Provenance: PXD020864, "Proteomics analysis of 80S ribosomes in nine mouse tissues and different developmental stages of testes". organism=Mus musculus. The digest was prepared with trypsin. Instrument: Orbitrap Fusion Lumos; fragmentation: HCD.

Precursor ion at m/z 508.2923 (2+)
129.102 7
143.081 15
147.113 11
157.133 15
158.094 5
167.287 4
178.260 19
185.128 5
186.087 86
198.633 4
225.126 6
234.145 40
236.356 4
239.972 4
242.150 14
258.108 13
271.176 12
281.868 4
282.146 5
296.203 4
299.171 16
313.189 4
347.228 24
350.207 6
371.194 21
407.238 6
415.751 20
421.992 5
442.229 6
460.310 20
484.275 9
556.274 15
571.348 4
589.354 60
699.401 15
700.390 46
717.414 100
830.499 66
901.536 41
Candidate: (carb)-AALQELLSK (prob. 85%)
Formula: C44H78N12O15; Explained intensity: 90%; Cleavages seen: 8 of 8; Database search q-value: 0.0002; From protein: Small ribosomal subunit protein eS25 (Rps25, P62852); Protein positions: 86-94; Protein's organism: Mus musculus; Neutral mass: 1014.570 Da; Order taken from the database: none
Peak assignments:
y1+	147.113
y2+	234.145
y3+	347.228
y4+	460.310
y5+	589.354
y6+	717.414
y7+	830.499
y7++	415.751
y8+	901.536
b2+	186.087
b3+	299.171
b5+	556.274
y1-H2O+	129.102
y5-H2O+	571.348
y6-H2O+	699.401
y6-NH3+	700.390
y6-H2O++	350.207
y7-NH3++	407.238
a2+	158.094
a3+	271.176
int AL-CO	157.133
int AL	185.128
int LQ	242.150
int QE	258.108
int ALQ	313.189
int LQE	371.194
int ALQE	442.229
int LQEL	484.275